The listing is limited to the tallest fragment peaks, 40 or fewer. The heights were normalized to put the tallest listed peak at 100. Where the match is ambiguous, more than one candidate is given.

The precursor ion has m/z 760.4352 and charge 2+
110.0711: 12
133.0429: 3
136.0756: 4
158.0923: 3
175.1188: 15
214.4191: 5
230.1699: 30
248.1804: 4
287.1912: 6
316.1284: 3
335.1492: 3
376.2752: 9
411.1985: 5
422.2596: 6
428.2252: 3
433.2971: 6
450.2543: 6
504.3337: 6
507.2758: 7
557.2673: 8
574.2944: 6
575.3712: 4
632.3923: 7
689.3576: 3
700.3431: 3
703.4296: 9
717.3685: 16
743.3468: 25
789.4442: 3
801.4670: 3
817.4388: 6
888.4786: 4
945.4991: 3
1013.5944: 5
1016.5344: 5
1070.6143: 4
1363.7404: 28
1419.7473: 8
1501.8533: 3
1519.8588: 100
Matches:
1) (+229.16)-GYGPGGVAGAAGK(+229.16) - 99%
Chemical formula: C62[13C]8H112N16[15N]2O19
Error: -0.1 ppm
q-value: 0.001
Termini: one end was not made by the enzyme
Stretches of unproven order: P4-V7
Matched peaks:
110.0711: 12 = n/a
133.0429: 3 = n/a
136.0756: 4 = Y immonium
158.0923: 3 = n/a
175.1188: 15 = n/a
214.4191: 5 = n/a
230.1699: 30 = tag ion
248.1804: 4 = n/a
287.1912: 6 = b1
316.1284: 3 = n/a
335.1492: 3 = n/a
376.2752: 9 = y1
411.1985: 5 = n/a
422.2596: 6 = a2
428.2252: 3 = n/a
433.2971: 6 = y2
450.2543: 6 = b2
504.3337: 6 = y3
507.2758: 7 = b3
557.2673: 8 = n/a
574.2944: 6 = n/a
575.3712: 4 = y4
632.3923: 7 = y5
689.3576: 3 = n/a
700.3431: 3 = n/a
703.4296: 9 = y6
717.3685: 16 = n/a
743.3468: 25 = n/a
789.4442: 3 = a7
801.4670: 3 = n/a
817.4388: 6 = b7
888.4786: 4 = b8
945.4991: 3 = b9
1013.5944: 5 = y10
1016.5344: 5 = b10
1070.6143: 4 = y11
1363.7404: 28 = n/a
1419.7473: 8 = n/a
1501.8533: 3 = n/a
1519.8588: 100 = precursor

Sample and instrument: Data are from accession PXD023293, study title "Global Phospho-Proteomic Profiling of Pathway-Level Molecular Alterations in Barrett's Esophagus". organism=Homo sapiens. The sample: material: esophageal biopsy; multiplexed: Barrett's esophagus, paired adjacent normal and non-Barrett's control biopsies. Cleaved with trypsin. Acquisition was done on Q Exactive HF-X. These are deconvoluted peaks, so an ion of higher charge, the precursor included, can appear at its 1+ m/z.